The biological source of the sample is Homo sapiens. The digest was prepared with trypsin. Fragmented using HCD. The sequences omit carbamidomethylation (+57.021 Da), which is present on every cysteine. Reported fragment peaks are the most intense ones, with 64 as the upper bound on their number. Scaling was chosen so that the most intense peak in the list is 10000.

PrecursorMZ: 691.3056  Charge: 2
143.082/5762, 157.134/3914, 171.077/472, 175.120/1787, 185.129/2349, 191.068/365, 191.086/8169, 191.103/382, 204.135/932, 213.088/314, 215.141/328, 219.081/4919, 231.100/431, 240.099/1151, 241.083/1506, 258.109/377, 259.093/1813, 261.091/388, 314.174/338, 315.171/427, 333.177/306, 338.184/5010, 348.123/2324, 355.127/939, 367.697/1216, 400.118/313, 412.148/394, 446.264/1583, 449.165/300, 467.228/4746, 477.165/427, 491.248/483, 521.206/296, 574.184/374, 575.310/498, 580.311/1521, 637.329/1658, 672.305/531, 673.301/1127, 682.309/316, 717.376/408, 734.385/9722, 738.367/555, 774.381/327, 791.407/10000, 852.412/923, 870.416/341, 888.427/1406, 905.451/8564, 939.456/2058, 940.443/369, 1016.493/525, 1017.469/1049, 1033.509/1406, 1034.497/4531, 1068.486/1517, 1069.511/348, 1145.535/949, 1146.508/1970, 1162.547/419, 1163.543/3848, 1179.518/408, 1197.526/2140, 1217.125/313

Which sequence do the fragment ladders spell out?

From precursor m/z 691.3056 and charge 2+, the neutral mass comes to 1380.597 Da.

The y-ion series, read from the C-terminus, with a start of 19.018 (water plus a proton):
y1 175.120: +156.102 = R
y2 338.184: +163.064 = Y
y3 467.228: +129.044 = E
y4 580.311: +113.083 = L/I
y5 637.329: +57.018 = G
y6 734.385: +97.056 = P
y7 791.407: +57.022 = G
y8 905.451: +114.044 = N
y9 1034.497: +129.046 = maybe E
y10 1163.543: +129.046 = E
Beyond the last y ion, up to the whole peptide (MH+): 218.06 = possibly A + M(+15.99), or M + S (order not shown)

b ladder, read from the N-terminal end, beginning with a proton (1.007):
b2 219.081: +218.074 = possibly A + M(+15.99), or M + S (order not shown)
b3 348.123: +129.042 = E
b4 477.165: +129.042 = maybe E

Partial sequence: <218.074>E<129.042>NGPGLEYR. Read L as L or I.

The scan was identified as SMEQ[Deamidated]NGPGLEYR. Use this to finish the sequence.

Gap 218.074 -> SM (218.073)
Gap 129.042 -> Q[Deamidated] (129.043)
Calculated mass 1380.598 Da; observed 1380.597 Da.

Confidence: very likely, 90%
Fragment ions: [(791.407, "y7"), (734.385, "y6"), (905.451, "y8"), (191.086, "a2"), (338.184, "y2"), (219.081, "b2"), (467.228, "y3"), (1034.497, "y9"), (1163.543, "y10"), (348.123, "b3"), (1146.508, "y10-NH3"), (259.093, "int. EQ[Deamidated]"), (175.120, "y1"), (637.329, "y5"), (580.311, "y4"), (241.083, "int. EQ[Deamidated]-H2O"), (888.427, "y8-NH3"), (367.697, "y6²⁺"), (1017.469, "y9-NH3"), (1145.535, "y10-H2O"), (1016.493, "y9-H2O"), (231.100, "int. EQ[Deamidated]-CO"), (477.165, "b4"), (261.091, "int. ME"), (574.184, "b5-NH3"), (774.381, "y7-NH3"), (682.309, "precursor-H2O²⁺")]